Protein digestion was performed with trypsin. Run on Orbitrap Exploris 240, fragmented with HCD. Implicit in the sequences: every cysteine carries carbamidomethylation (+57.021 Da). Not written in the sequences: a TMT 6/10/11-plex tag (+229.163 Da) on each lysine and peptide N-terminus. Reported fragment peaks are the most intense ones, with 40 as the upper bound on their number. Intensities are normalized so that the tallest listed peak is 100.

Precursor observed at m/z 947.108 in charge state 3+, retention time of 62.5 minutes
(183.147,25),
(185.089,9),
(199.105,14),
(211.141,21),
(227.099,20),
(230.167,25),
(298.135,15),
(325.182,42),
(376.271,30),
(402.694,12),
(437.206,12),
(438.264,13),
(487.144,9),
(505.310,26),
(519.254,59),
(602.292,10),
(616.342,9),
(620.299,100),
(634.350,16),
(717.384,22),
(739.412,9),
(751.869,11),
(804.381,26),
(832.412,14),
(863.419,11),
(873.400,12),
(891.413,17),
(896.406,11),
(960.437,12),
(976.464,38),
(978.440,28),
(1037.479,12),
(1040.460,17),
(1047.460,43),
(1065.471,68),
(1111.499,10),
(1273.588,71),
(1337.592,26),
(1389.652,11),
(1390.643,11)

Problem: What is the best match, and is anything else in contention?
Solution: SSDTPSSSSPLNLPEAGSDM(+15.99)EEK
Conf.: 0.99
Could also be: none close

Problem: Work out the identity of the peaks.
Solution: 376.271 -> y1 +K, 505.310 -> y2 +E, 634.350 -> y3 +E, 896.406 -> y5 +DM(+15.99), 1040.460 -> y7 +GS, 1111.499 -> y8 +A, 1337.592 -> y10 +PE, 519.254 -> b3 +SSD, 620.299 -> b4 +T, 804.381 -> b6 +PS, 891.413 -> b7 +S, 978.440 -> b8 +S, 1065.471 -> b9 +S, 1389.652 -> b12 +PLN, 616.342 -> y3-18, 717.384 -> y4-64, 832.412 -> y5-64, 976.464 -> y7-64, 1273.588 -> y10-64, 602.292 -> b4-18, 873.400 -> b7-18, 960.437 -> b8-18, 1047.460 -> b9-18, 863.419 -> a7, 1037.479 -> a9, 183.147 -> internal-PL-28, 185.089 -> internal-PS, 199.105 -> internal-TP, 211.141 -> internal-PL, 227.099 -> internal-PE, 298.135 -> internal-PEA, 325.182 -> internal-PLN, 438.264 -> internal-PLNL, 230.167 -> whole tag

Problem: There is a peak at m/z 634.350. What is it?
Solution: The signal at m/z 634.350 corresponds to y3, namely the last 3 residues (EEK), charge 1+.

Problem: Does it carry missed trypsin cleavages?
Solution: No, none.

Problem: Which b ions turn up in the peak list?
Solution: b3, b4, b6, b7, b8, b9 and b12.